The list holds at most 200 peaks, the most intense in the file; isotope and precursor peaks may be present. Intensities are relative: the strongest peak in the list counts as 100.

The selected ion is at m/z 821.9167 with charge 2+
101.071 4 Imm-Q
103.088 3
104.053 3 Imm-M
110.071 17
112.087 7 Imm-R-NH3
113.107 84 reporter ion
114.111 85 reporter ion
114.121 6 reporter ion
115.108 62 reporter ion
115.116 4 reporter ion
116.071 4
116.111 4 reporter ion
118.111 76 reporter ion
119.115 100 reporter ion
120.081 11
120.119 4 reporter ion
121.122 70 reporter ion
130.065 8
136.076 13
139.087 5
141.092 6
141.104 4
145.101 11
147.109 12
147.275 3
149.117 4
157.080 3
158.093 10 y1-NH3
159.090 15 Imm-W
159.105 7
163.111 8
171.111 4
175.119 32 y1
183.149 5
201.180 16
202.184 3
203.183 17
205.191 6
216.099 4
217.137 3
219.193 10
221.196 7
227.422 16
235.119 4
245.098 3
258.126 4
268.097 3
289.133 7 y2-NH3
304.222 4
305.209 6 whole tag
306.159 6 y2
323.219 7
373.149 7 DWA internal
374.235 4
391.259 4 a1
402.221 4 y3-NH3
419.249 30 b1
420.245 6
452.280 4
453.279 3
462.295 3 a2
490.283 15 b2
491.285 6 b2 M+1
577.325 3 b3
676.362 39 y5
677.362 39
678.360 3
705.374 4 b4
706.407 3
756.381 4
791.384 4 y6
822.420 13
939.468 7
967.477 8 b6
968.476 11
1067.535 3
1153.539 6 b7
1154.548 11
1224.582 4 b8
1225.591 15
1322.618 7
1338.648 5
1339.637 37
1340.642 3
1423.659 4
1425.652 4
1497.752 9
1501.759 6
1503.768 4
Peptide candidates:
* (+304.21)-NASQFDWALMR [confident]
Modifications: an iTRAQ 8-plex tag on the N-terminus; Formula: C66[13C]7H111N20[15N]O20S; Monoisotopic mass: 1641.8240 Da; Precursor error: -3.1 ppm; Intensity explained: 62%; Precursor neutral mass: 1641.819 Da

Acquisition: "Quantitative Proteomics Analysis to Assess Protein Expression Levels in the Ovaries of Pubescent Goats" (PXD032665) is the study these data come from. Organism(s): Capra hircus. Digestion: trypsin. Acquired on Q Exactive HF.